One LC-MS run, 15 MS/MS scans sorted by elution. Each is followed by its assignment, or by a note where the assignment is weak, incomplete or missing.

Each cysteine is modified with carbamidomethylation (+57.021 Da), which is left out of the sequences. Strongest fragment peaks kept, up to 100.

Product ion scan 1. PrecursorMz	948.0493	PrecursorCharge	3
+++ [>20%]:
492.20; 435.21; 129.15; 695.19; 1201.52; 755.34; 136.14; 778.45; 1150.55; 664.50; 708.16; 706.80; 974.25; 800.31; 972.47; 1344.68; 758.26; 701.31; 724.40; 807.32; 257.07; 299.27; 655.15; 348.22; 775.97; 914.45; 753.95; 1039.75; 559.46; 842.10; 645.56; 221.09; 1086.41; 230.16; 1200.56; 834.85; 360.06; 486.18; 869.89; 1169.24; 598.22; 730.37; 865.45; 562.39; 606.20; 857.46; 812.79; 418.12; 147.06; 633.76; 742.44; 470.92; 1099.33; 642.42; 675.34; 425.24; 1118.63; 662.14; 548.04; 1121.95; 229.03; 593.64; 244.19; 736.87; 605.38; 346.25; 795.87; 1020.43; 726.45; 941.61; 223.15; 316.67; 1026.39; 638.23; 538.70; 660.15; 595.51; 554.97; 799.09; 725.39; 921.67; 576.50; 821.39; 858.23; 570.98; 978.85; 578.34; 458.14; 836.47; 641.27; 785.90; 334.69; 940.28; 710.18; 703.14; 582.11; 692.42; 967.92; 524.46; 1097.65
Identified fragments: b2++ or y1-H2O at 129.15; Y immonium at 136.14; y1 at 147.06; b2 at 257.07; y3 at 348.22; y4 at 435.21; y5 at 492.20; y6-NH3 at 638.23; y6 at 655.15; y7 at 742.44; b14++ at 778.45; y8 at 857.46; y9 at 972.47; y10 at 1086.41; b11-H3PO4 at 1150.55; y11 at 1200.56; y13 at 1344.68
Leading candidate: KKS(+79.97)SYGSSNNDSYGSNNDDSYGSSNK
Est. probability: 25%
Alternatives: KKSS(+79.97)YGSSNNDSYGSNNDDSYGSSNK, 20%; KKSSYGS(+79.97)SNNDSYGSNNDDSYGSSNK, 20%; KKSSYGSS(+79.97)NNDSYGSNNDDSYGSSNK, 15%; something unlisted, 20%
Localization is not certain.

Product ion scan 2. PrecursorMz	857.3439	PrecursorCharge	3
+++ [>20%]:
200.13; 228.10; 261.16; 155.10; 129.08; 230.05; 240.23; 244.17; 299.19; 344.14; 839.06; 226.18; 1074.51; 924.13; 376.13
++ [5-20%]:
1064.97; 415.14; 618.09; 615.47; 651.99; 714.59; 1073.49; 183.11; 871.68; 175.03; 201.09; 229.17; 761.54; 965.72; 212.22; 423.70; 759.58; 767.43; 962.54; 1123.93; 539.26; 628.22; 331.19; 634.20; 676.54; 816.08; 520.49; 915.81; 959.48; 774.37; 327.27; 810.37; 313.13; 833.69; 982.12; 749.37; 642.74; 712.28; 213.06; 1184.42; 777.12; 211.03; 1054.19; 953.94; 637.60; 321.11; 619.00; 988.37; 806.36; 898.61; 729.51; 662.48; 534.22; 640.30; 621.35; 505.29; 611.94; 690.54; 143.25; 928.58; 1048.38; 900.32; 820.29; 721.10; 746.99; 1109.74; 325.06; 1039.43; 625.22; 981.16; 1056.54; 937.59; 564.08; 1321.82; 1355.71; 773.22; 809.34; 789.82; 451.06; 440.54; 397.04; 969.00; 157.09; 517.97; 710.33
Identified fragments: y1-H2O at 129.08; a2 at 200.13; b2 at 228.10; y2-NH3 at 244.17; y2 at 261.16; b3 at 299.19; y3 at 376.13; y4 at 505.29; y5 at 634.20; y6 at 749.37; y7 at 820.29; b17++ at 969.00
Leading candidate: NLATQTQNSSKQDS(+79.97)S(+79.97)ADEEDNK
Est. probability: 15%
Alternatives: NLAT(+79.97)QTQNSSKQDS(+79.97)SADEEDNK, 10%; NLAT(+79.97)QTQNS(+79.97)SKQDSSADEEDNK, 10%; NLAT(+79.97)QTQNSS(+79.97)KQDSSADEEDNK, 5%; something unlisted, 60%
Localization is not certain.

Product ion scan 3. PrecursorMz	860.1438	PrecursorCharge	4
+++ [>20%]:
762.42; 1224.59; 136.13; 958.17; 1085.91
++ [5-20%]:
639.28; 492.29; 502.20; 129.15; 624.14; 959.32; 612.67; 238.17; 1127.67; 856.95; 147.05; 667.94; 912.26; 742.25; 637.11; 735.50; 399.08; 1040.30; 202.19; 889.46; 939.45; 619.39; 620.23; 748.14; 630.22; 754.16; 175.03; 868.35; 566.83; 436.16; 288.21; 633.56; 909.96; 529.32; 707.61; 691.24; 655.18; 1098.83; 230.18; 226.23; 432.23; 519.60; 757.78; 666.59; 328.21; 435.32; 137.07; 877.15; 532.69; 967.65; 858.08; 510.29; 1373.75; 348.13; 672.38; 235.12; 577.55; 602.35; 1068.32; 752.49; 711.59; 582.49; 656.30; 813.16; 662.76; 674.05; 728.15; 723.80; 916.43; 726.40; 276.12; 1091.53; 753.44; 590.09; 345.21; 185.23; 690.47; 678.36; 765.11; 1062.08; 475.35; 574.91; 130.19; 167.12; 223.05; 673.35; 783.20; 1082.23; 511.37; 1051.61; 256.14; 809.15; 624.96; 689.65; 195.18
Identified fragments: y1-H2O at 129.15; y1 at 147.05; y2 at 276.12; b7++ at 399.08; b4 at 432.23; y4 at 502.20; b6-H3PO4 at 602.35; y18+++ or y11++ at 639.28; y6 at 690.47; b15++ at 762.42; b8 at 912.26; y18++ at 958.17; y21++ at 1085.91; y12 at 1373.75
Leading candidate: KSSETS(+79.97)PDSTPAPSAPASTNAPTNNKETSPEEK
Est. probability: 40%
Alternatives: KSSETSPDST(+79.97)PAPSAPASTNAPTNNKETSPEEK, 25%; KSSET(+79.97)SPDSTPAPSAPASTNAPTNNKETSPEEK, 15%; KSSETSPDS(+79.97)TPAPSAPASTNAPTNNKETSPEEK, 10%
Localization is not certain.

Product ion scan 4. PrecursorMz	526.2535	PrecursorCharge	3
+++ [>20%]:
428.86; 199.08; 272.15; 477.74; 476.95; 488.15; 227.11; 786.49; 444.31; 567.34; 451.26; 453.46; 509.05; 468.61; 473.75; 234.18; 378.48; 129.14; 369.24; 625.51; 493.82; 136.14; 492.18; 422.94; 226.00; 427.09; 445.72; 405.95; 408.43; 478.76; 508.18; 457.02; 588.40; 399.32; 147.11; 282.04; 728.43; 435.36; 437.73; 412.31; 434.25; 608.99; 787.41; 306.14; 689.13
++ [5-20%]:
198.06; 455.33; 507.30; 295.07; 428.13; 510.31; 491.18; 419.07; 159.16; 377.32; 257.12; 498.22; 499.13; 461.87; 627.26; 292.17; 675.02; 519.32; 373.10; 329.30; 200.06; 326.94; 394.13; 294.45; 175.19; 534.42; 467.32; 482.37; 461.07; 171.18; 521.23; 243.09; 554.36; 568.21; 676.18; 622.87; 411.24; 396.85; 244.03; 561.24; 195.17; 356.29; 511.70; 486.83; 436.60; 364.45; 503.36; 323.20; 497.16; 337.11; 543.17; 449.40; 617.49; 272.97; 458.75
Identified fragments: Y immonium at 136.14; y1 at 175.19; y3 at 451.26; y7++ at 473.75; y8++ at 509.05; y4 at 588.40; y6 at 786.49; y6 M+1 at 787.41
Leading candidate: NPQGYACPTHYLR
Est. probability: 90%
Alternatives: nothing close
Modified residues: only the fixed ones | Precursor error: +8.5 ppm | Matched intensity: 10% | Bond coverage: 6 of 12

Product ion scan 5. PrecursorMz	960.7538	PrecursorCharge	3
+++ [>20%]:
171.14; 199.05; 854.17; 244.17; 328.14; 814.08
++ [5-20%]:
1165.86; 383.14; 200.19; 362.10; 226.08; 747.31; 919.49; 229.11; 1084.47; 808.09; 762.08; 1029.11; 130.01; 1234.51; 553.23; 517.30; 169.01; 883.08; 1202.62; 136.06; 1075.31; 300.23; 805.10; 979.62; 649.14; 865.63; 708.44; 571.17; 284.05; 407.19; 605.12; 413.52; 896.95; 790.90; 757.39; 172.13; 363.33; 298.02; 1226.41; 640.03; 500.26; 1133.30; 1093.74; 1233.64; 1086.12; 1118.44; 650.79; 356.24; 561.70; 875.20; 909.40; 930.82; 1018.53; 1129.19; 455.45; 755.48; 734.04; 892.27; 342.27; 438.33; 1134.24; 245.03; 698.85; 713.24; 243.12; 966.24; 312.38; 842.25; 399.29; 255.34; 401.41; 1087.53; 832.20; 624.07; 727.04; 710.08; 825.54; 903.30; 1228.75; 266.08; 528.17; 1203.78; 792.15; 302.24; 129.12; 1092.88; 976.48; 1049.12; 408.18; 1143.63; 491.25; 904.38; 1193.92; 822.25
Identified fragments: a2 at 171.14; b2 at 199.05; a3 at 300.23; b3 at 328.14; y3 at 362.10; b4 at 399.29; y4 at 491.25; b5 at 500.26; y5 at 605.12; b14++ at 727.04; b15++ at 790.90; b16-H3PO4++ at 825.54; y8 at 919.49; y10 or y20-H2O++ at 1133.30
Leading candidate: VVEATPEDGTAS(+79.97)SQKS(+79.97)TINAENENTK
Est. probability: 30%
Alternatives: VVEATPEDGTASS(+79.97)QKS(+79.97)TINAENENTK, 20%; VVEATPEDGT(+79.97)ASSQKS(+79.97)TINAENENTK, 15%; VVEATPEDGTAS(+79.97)SQKST(+79.97)INAENENTK, 10%; something unlisted, 25%
Localization is not certain.

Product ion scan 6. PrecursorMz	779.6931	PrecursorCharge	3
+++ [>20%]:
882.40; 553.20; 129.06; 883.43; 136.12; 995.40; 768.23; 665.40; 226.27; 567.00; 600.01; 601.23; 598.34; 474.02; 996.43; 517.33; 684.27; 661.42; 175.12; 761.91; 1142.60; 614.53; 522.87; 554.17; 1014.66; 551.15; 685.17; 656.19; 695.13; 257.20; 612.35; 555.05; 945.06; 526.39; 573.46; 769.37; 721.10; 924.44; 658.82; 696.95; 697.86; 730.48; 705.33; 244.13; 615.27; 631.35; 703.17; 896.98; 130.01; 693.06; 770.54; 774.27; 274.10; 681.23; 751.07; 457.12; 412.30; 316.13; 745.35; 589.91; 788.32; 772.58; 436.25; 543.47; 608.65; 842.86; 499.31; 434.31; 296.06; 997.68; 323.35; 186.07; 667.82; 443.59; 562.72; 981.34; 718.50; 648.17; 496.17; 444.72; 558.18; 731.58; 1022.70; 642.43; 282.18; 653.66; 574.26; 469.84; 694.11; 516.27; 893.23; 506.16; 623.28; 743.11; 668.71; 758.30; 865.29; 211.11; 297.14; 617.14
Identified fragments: Y immonium at 136.12; y1 at 175.12; b2 at 211.11; b5++ at 274.10; b3 at 282.18; y4 at 496.17; y5 at 553.20; y5 M+1 at 554.17; b10++ at 598.34; y6 at 681.23; b7-H3PO4 at 758.30; y7 at 768.23; y7 M+1 at 769.37; y8 at 882.40; y8 M+1 at 883.43; y9 at 995.40; y9 M+1 at 996.43; y10 at 1142.60
Leading candidate: IPAQHT(+79.97)KT(+79.97)GTFINSQGTGYR
Est. probability: 60%
Alternatives: IPAQHTKT(+79.97)GT(+79.97)FINSQGTGYR, 30%; IPAQHT(+79.97)KTGT(+79.97)FINSQGTGYR, 5%
Localization is not certain.

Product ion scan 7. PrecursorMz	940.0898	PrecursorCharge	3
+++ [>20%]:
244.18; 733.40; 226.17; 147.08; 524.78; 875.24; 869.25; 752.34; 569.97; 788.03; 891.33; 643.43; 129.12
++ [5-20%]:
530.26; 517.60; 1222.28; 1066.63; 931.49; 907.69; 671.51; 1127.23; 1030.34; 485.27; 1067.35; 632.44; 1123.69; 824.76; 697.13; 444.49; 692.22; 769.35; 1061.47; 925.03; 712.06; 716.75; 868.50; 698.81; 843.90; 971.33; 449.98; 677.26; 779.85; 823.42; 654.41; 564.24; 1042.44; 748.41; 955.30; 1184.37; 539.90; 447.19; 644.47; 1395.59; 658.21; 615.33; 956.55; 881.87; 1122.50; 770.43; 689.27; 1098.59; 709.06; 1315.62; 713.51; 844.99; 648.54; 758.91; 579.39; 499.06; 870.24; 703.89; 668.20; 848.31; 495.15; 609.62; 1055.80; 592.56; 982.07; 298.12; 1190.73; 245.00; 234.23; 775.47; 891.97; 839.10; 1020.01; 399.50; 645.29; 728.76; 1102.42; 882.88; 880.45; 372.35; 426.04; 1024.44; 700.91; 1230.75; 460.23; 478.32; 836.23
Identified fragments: a1 or y1-H2O at 129.12; y1 at 147.08; y2-H2O at 226.17; y2 at 244.18; y3 at 372.35; b9-H3PO4++ at 478.32; y5 at 530.26; y6 at 643.43; b6 at 752.34; b7-H3PO4 at 769.35; y8 at 868.50; precursor-H3PO4+++ at 907.69; b18++ at 1024.44; b10-H3PO4 at 1042.44; y10-H3PO4 at 1066.63; y20++ at 1098.59
Leading candidate: RANS(+79.97)NEDGESVSSIQES(+79.97)PKISAQPK
Est. probability: 85%
Alternatives: something unlisted, 15%
Modified residues: phosphorylation on S4 and phosphorylation on S17 | Precursor error: +9.1 ppm | Matched intensity: 24% | Bond coverage: 9 of 24

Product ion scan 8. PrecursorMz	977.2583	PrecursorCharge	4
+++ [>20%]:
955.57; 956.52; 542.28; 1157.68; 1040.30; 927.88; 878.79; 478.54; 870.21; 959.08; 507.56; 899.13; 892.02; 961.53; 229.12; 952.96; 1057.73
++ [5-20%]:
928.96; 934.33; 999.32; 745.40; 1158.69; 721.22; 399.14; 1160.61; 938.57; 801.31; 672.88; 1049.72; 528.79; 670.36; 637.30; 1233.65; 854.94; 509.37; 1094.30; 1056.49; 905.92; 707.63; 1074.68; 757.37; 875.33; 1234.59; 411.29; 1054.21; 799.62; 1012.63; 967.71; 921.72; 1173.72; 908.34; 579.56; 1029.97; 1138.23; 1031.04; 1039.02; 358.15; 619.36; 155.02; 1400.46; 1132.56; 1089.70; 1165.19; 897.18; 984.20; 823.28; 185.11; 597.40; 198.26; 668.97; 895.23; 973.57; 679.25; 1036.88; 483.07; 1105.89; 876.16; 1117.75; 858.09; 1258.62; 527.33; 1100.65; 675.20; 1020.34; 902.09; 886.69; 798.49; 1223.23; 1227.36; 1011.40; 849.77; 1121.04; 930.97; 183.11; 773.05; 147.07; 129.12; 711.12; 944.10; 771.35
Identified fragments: y2-NH3 at 229.12; b4 at 399.14; y5 at 542.28; y6 at 670.36; y7 at 757.37; b8 at 771.35; y18++ at 927.88; precursor-H3PO4++++ at 952.96; y9 at 955.57; y9 M+1 at 956.52; y20++ at 1040.30; y10 at 1056.49; y11 at 1157.68; y11 M+1 at 1158.69; y23++ at 1223.23
Leading candidate: TSPIISTAHTPQQVAQS(+79.97)PKAPAQETVTTPTSKPAQAR
Est. probability: 85%
Alternatives: TSPIISTAHT(+79.97)PQQVAQSPKAPAQETVTTPTSKPAQAR, 5%
Localization is not certain.
Modified residues: phosphorylation on S17 | Precursor error: +9.1 ppm | Matched intensity: 26% | Bond coverage: 11 of 36

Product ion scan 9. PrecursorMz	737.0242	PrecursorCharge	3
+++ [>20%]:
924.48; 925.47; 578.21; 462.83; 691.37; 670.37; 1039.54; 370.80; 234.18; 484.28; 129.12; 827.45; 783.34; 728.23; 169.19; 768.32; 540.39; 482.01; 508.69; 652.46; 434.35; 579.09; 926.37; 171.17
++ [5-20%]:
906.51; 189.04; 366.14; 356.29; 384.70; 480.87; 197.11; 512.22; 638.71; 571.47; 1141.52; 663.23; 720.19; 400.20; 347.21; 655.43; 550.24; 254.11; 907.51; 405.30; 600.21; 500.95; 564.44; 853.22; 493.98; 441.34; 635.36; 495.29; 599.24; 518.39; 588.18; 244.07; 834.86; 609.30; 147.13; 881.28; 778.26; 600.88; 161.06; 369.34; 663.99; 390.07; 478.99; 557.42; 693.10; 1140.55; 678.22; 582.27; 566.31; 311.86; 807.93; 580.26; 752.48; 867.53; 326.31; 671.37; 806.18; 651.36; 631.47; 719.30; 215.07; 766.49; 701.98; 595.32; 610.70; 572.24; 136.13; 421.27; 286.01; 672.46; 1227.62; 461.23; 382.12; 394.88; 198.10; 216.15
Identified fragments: y1-H2O at 129.12; y1 at 147.13; y2 at 234.18; y3 at 347.21; b7++ at 384.70; b8++ at 441.34; y8++ at 462.83; y4 at 484.28; b5-H2O at 550.24; y5-NH3 at 582.27; y5 at 599.24; b7-H3PO4 at 670.37; b7-H3PO4 M+1 at 671.37; y6 at 728.23; b7 at 768.32; b8-H3PO4 at 783.34; y7 at 827.45; y8-H2O at 906.51; y8 at 924.48; y8 M+1 at 925.47; y9 at 1039.54; y10 at 1140.55; y11 at 1227.62
Leading candidate: AS(+79.97)KSNSLITSTDPVEDHISK
Est. probability: 60%
Alternatives: ASKS(+79.97)NSLITSTDPVEDHISK, 35%; ASKSNS(+79.97)LITSTDPVEDHISK, 5%
Localization is not certain.

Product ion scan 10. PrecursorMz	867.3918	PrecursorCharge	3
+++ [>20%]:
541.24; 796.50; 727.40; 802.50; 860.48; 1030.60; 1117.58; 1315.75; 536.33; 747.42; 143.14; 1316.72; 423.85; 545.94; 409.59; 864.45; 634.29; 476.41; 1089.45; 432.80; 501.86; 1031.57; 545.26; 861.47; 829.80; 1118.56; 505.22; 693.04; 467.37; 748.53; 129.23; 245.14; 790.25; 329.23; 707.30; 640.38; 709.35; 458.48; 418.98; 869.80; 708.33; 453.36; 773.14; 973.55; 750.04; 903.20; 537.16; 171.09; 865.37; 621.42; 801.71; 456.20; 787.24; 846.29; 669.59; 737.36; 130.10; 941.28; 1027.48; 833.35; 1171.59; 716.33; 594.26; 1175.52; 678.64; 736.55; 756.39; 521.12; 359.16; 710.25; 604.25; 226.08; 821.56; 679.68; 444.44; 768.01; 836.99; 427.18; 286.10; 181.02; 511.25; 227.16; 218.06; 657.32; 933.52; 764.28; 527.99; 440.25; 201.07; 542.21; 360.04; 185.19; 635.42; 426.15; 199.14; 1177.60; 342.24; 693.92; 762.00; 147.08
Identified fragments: a1 at 129.23; b3 at 329.23; y3-NH3 at 359.16; b4 at 426.15; b8++ at 432.80; b9-H3PO4++ at 467.37; y4 at 505.22; b5 at 541.24; b5 M+1 at 542.21; b11-H3PO4++ at 594.26; y5 at 634.29; y5 M+1 at 635.42; b6 at 640.38; b7-H2O at 709.35; b7 at 727.40; y6 at 747.42; y6 M+1 at 748.53; y7 at 860.48; y7 M+1 at 861.47; b8 at 864.45; b8 M+1 at 865.37; b9-H3PO4 at 933.52; y8 at 973.55; y9 at 1030.60; y9 M+1 at 1031.57; y10 at 1117.58; y12 at 1315.75; y12 M+1 at 1316.72
Leading candidate: RTAPDVSHS(+79.97)SS(+79.97)PTSGILIEENSR
Est. probability: 45%
Alternatives: RTAPDVSHSS(+79.97)S(+79.97)PTSGILIEENSR, 40%; RTAPDVSHS(+79.97)S(+79.97)SPTSGILIEENSR, 5%
Localization is not certain.

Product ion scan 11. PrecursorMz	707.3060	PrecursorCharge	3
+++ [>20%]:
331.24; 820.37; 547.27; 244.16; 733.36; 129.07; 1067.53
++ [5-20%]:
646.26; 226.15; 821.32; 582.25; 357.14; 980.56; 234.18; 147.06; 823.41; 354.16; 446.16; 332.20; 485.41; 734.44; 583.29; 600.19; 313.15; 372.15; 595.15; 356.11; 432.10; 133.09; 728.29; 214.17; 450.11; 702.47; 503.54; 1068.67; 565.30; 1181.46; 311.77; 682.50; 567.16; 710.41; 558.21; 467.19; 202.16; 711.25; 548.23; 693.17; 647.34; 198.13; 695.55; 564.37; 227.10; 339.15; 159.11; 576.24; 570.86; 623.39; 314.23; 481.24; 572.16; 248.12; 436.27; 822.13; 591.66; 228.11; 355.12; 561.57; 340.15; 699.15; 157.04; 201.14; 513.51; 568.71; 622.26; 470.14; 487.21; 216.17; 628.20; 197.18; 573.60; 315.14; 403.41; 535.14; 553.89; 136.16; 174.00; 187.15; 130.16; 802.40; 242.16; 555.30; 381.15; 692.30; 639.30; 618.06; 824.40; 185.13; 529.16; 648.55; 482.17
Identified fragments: y1-H2O at 129.07; y1 at 147.06; b2-H3PO4 at 157.04; y2-H2O at 216.17; y2 at 234.18; b3-H3PO4 at 244.16; y3-H2O at 313.15; y3 at 331.24; b4-H3PO4 at 372.15; y4 at 446.16; b4 at 470.14; y5 at 547.27; y5 M+1 at 548.23; b10++ at 570.86; b6-H3PO4 at 600.19; y6 at 646.26; y6 M+1 at 647.34; b7-H3PO4 at 728.29; y7 at 733.36; y7 M+1 at 734.44; y8-H2O at 802.40; y8 at 820.37; y8 M+1 at 821.32; y9 at 980.56; y10 at 1067.53; y10 M+1 at 1068.67; y11 at 1181.46
Leading candidate: SS(+79.97)SQLDQLNSCSSVTDPSK
Est. probability: 55%
Alternatives: SSS(+79.97)QLDQLNSCSSVTDPSK, 25%; S(+79.97)SSQLDQLNSCSSVTDPSK, 20%
Localization is not certain.

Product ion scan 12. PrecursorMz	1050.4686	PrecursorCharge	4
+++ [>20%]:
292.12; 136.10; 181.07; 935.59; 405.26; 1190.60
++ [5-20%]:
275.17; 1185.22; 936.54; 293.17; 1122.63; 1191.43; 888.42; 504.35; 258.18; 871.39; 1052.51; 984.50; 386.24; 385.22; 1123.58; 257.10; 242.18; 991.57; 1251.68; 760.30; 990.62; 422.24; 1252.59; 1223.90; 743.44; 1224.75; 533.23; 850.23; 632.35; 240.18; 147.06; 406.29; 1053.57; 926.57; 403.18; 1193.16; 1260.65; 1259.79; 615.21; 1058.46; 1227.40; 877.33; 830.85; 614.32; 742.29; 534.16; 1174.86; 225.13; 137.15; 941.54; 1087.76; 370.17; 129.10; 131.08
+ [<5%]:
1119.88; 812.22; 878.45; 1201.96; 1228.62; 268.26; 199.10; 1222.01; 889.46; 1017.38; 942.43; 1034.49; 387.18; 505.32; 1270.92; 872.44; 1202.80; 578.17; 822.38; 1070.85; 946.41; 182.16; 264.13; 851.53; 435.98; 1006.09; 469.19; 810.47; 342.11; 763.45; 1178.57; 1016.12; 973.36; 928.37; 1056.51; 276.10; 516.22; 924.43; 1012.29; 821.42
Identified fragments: Y immonium at 136.10; y1 at 147.06; y2-NH3 at 258.18; a2 at 264.13; y2 at 275.17; b2 at 292.12; y3-H2O at 385.22; y3-NH3 at 386.24; y3 at 403.18; b3 at 405.26; b3 M+1 at 406.29; y4 at 504.35; b4 at 533.23; y5 at 632.35; y6-NH3 at 743.44; y6 at 760.30; y7-NH3 at 871.39; y7-NH3 M+1 at 872.44; y7 at 888.42; y7 M+1 at 889.46; y8-NH3 at 1034.49; y26-H3PO4+++ at 1052.51; b18-H3PO4++ at 1087.76; y9 at 1122.63; y9 M+1 at 1123.58; y29+++ or y30-H3PO4+++ at 1190.60; b19++ at 1193.16; y10 at 1251.68; y10 M+1 at 1252.59
Leading candidate: YQLQPDDSHYDEEREAS(+79.97)KLDPTSYEAYQQQTQQK
Est. probability: 45%
Alternatives: YQLQPDDS(+79.97)HYDEEREASKLDPTSYEAYQQQTQQK, 25%; YQLQPDDSHY(+79.97)DEEREASKLDPTSYEAYQQQTQQK, 20%
Localization is not certain.

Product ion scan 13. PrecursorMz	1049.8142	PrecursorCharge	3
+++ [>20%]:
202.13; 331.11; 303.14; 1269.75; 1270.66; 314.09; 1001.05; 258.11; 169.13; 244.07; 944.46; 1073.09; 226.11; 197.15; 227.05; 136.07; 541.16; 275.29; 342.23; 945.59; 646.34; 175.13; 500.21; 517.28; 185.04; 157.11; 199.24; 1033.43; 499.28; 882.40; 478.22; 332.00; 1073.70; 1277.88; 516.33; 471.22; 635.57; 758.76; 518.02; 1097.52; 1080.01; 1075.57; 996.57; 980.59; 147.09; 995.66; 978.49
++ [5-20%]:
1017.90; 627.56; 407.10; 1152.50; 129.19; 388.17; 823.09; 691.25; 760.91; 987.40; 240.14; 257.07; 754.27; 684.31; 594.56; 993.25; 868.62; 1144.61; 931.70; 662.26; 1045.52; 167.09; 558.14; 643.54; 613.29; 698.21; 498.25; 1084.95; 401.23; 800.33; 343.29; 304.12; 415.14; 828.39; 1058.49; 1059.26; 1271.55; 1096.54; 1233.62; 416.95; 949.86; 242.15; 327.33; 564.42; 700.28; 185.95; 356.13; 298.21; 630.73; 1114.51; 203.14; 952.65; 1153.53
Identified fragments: y1 at 147.09; b2-NH3 at 185.04; b2 at 202.13; y2 at 275.29; a3 at 303.14; b3-NH3 at 314.09; b3 at 331.11; y3 at 388.17; b4 at 478.22; y4-NH3 at 499.28; y4 at 516.33; b5-H2O or b9++ at 517.28; y11++ at 635.57; y8 at 944.46; y8 M+1 at 945.59; b9 at 1033.43; y9 at 1073.70; y11 at 1269.75; y11 M+1 at 1270.66
Leading candidate: SNEFGDS(+79.97)SESSVRESSIPVEGELEQLQK
Est. probability: 20%
Alternatives: SNEFGDSS(+79.97)ESSVRESSIPVEGELEQLQK, 20%; SNEFGDSSESSVRES(+79.97)SIPVEGELEQLQK, 15%; SNEFGDSSES(+79.97)SVRESSIPVEGELEQLQK, 15%; something unlisted, 30%
Localization is not certain.

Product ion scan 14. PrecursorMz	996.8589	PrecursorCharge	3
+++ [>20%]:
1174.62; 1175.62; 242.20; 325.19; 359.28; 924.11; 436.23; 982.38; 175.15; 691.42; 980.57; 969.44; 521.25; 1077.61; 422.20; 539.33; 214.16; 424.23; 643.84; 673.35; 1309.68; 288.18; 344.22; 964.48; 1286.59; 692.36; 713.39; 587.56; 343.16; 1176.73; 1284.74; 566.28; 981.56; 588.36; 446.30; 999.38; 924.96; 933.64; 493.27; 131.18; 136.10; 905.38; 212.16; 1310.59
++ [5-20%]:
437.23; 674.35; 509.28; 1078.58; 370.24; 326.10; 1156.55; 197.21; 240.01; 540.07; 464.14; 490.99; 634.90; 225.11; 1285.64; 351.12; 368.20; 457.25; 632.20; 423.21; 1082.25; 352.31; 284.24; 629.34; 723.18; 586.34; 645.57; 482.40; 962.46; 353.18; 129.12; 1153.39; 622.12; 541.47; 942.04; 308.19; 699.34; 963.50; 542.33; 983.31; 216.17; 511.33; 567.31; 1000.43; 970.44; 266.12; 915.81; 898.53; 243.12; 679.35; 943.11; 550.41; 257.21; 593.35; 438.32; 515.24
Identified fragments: y1-H2O at 129.12; a2 at 214.16; b2-NH3 at 225.11; b2 at 242.20; y2 at 284.24; b3-H2O at 325.19; b3 at 343.16; b4-H2O at 424.23; y9++ at 490.99; y4 at 509.28; b5-H2O at 511.33; y10++ at 539.33; y5 at 566.28; y6 at 713.39; b8 at 898.53; y17++ at 933.64; precursor-H3PO4+++ at 964.48; y9 at 980.57; y9 M+1 at 981.56; y18++ at 982.38; y10 at 1077.61; y10 M+1 at 1078.58; b20++ at 1082.25; y11 at 1174.62; y11 M+1 at 1175.62
Leading candidate: LQTVSQQIQPPLNVST(+79.97)PPPGIFGPQHK
Est. probability: 85%
Alternatives: LQTVSQQIQPPLNVS(+79.97)TPPPGIFGPQHK, 10%
Localization is not certain.
Modified residues: phosphorylation on T16 | Precursor error: +9.3 ppm | Matched intensity: 35% | Bond coverage: 13 of 26

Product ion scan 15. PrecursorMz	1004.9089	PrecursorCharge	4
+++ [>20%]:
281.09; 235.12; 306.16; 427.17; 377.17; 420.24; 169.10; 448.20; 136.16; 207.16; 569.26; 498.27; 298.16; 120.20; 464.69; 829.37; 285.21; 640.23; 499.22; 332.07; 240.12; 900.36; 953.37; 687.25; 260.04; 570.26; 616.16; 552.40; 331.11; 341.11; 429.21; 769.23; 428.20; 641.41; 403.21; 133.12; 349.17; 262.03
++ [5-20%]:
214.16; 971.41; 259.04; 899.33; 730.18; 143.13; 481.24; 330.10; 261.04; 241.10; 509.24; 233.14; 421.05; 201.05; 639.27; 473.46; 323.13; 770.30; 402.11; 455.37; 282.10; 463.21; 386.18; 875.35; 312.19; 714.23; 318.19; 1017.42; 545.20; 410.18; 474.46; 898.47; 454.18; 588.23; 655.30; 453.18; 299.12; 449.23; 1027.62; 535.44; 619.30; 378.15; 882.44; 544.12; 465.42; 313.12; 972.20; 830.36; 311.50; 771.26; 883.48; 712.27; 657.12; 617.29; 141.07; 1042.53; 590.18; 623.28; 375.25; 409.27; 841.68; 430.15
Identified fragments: F immonium at 120.20; Y immonium at 136.16; a2 at 207.16; b2 at 235.12; y2 at 281.09; b3 at 306.16; b4 at 377.17; b4 M+1 at 378.15; a5 at 420.24; b5 at 448.20; b5 M+1 at 449.23; b6 at 545.20; y6 at 655.30; b8 at 687.25; b10 at 875.35; b20++ at 898.47; y8-H2O at 899.33; b12 at 1017.42
Leading candidate: YAAAAPAATSAAS(+79.97)GDAAPAEEAAAEEEEESDDDM(+15.99)GFGLFD
Est. probability: 45%
Alternatives: YAAAAPAATSAASGDAAPAEEAAAEEEEES(+79.97)DDDM(+15.99)GFGLFD, 35%; YAAAAPAATS(+79.97)AASGDAAPAEEAAAEEEEESDDDM(+15.99)GFGLFD, 5%; something unlisted, 15%
Localization is not certain.

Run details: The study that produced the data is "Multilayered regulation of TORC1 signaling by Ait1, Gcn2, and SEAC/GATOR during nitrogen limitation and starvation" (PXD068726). Species: Saccharomyces cerevisiae. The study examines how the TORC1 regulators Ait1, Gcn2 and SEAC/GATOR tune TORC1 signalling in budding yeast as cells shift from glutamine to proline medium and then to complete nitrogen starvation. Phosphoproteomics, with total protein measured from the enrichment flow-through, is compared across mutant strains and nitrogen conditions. Protease for the digest: trypsin. MS used: Orbitrap Fusion Lumos. Fragment masses are of low resolution, good to about 0.5 m/z.